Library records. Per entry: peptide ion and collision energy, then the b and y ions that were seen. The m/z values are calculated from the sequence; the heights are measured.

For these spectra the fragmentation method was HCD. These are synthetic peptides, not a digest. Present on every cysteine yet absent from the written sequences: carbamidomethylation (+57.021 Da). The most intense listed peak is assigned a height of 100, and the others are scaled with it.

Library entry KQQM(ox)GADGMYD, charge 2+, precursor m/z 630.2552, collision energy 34
134.045 16 y1
257.161 5 b2
297.108 100 y2
385.219 5 b3
416.685 8 b8²⁺
532.255 3 b4
660.313 5 b6
775.340 5 b7
832.362 30 b8
963.402 41 b9

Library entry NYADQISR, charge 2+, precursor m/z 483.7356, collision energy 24
175.119 3 y1
262.151 8 y2
278.114 29 b2
349.151 10 b3
375.235 6 y3
426.714 10 y7²⁺
503.294 10 y4
618.321 37 y5
689.358 100 y6
852.421 5 y7

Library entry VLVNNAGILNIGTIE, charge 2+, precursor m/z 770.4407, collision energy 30
148.060 40 y1
213.160 52 b2
261.145 100 y2
312.228 14 b3
362.192 3 y3
419.214 14 y4
426.271 7 b4
540.314 5 b5
611.351 14 b6
646.341 6 y6
668.373 12 b7
759.425 7 y7
781.457 27 b8
894.541 15 b9
1008.584 36 b10
1121.668 22 b11
1178.689 6 b12
1279.737 5 b13

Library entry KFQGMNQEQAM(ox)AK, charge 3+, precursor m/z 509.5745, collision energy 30
147.113 21 y1
218.150 25 y2
276.171 6 b2
282.644 5 y5²⁺
353.671 7 b6²⁺
365.185 27 y3
411.195 9 y7²⁺
436.222 80 y4
461.251 5 b4
564.281 78 y5
693.324 100 y6
706.334 97 b6
821.382 37 y7
834.393 20 b7
963.435 5 b8

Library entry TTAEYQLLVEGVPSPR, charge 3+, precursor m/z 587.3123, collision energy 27
175.119 6 y1
203.103 9 b2
228.632 23 y4²⁺
272.172 5 y2
359.204 5 y3
403.182 5 b4
456.257 100 y4
555.325 8 y5
612.346 56 y6
694.304 12 b6
741.389 44 y7
807.388 24 b7
829.941 3 y15²⁺
840.457 34 y8
920.472 17 b8
953.541 4 y9
1019.541 3 b9

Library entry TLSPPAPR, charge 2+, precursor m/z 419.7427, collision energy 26
175.119 5 y1
215.139 35 b2
220.634 6 y4²⁺
269.161 58 y5²⁺
272.172 2 y2
302.171 8 b3
312.677 9 y6²⁺
343.209 3 y3
440.262 57 y4
537.314 52 y5
624.346 100 y6

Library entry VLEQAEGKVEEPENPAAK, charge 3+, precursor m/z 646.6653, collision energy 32
147.113 9 y1
213.160 70 b2
218.150 15 y2
315.166 4 y6²⁺
342.202 11 b3
363.693 35 y7²⁺
386.240 43 y4
428.214 1 y8²⁺
470.261 4 b4
500.283 18 y5
541.298 6 b5
542.288 2 b10²⁺
606.317 6 y11²⁺
606.809 4 b11²⁺
629.325 9 y6
634.828 24 y12²⁺
670.341 3 b6
699.349 20 y13²⁺
726.378 94 y7
734.868 55 y14²⁺
798.897 35 y15²⁺
855.421 38 y8
863.418 100 y16²⁺
919.960 24 y17²⁺
954.525 4 b9
984.463 36 y9
1083.532 30 y10
1211.627 3 y11
1212.611 5 b11
1268.648 8 y12
1397.691 3 y13
1468.728 3 y14

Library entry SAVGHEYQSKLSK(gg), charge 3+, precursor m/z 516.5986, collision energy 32
131.081 100 y1²⁺
159.076 59 b2
258.145 5 b3
261.156 12 y1
348.188 14 y2
452.225 5 b5
581.268 16 b6
600.804 10 b11²⁺
617.315 50 y9²⁺
644.320 11 b12²⁺
645.826 9 y10²⁺
676.399 8 y5
695.360 17 y11²⁺
744.331 14 b7
872.390 10 b8
959.422 6 b9
967.521 6 y7
1096.563 6 y8

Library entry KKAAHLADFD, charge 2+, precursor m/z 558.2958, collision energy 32
134.045 11 y1
257.197 11 b2
281.113 77 y2
325.211 10 b6²⁺
328.234 9 b3
360.729 17 b7²⁺
396.140 6 y3
399.271 7 b4
418.243 100 b8²⁺
467.177 6 y4
491.777 67 b9²⁺
494.248 5 y9²⁺
536.330 28 b5
580.261 6 y5
649.414 26 b6
717.320 15 y6
720.452 24 b7
788.357 9 y7
835.478 50 b8
859.394 27 y8
982.547 4 b9
987.489 24 y9

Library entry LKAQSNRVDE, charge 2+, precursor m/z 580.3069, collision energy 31
242.186 30 b2
263.087 3 y2
313.223 8 b3
449.267 5 b8²⁺
506.780 24 b9²⁺
523.765 59 y9²⁺
632.300 5 y5
719.332 19 y6
847.390 22 y7
918.428 100 y8

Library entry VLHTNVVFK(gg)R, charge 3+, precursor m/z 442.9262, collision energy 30
175.119 10 y1
282.666 2 y3²⁺
283.158 2 b5²⁺
332.200 2 y4²⁺
332.692 1 b6²⁺
350.219 5 b3
417.257 11 y2
451.266 3 b4
557.809 1 y8²⁺
564.325 100 y3
565.309 45 b5
663.394 21 y4
664.378 41 b6
763.446 2 b7
876.505 1 y6
977.553 2 y7

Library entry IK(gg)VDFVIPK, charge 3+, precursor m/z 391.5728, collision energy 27
147.113 12 y1
179.128 2 y3²⁺
228.663 1 y4²⁺
244.166 100 y2
285.666 3 b4²⁺
302.197 1 y5²⁺
356.229 8 b2
357.250 42 y3
455.298 4 b3
456.318 13 y4
530.313 1 y8²⁺
570.325 16 b4
603.386 8 y5
717.393 30 b5
718.413 19 y6
816.461 11 b6
817.482 7 y7

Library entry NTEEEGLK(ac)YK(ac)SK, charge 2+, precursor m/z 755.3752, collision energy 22
147.113 9 y1
216.098 70 b2
234.145 46 y2
345.140 18 b3
404.250 33 y3
474.183 30 b4
567.314 90 y4
603.226 31 b5
647.830 29 y10²⁺
660.247 13 b6
698.354 23 y11²⁺
737.419 86 y5
773.331 28 b7
850.503 14 y6
907.525 100 y7
943.437 30 b8
1036.567 64 y8
1106.500 11 b9
1165.610 76 y9
1276.606 32 b10
1294.652 56 y10
1363.638 7 b11

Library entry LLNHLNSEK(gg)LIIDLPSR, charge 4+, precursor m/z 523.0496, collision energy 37
175.119 20 y1
180.106 14 y3²⁺
227.175 11 b2
236.648 1 y4²⁺
262.151 12 y2
359.204 100 y3
461.243 2 b8²⁺
472.288 70 y4
478.277 11 b4
582.312 13 b9²⁺
587.315 64 y5
591.361 12 b5
638.854 7 b10²⁺
659.369 1 y16³⁺
700.399 40 y6
705.404 9 b6
792.436 6 b7
813.483 16 y7
921.479 15 b8
926.567 7 y8
1163.617 6 b9
1276.701 3 b10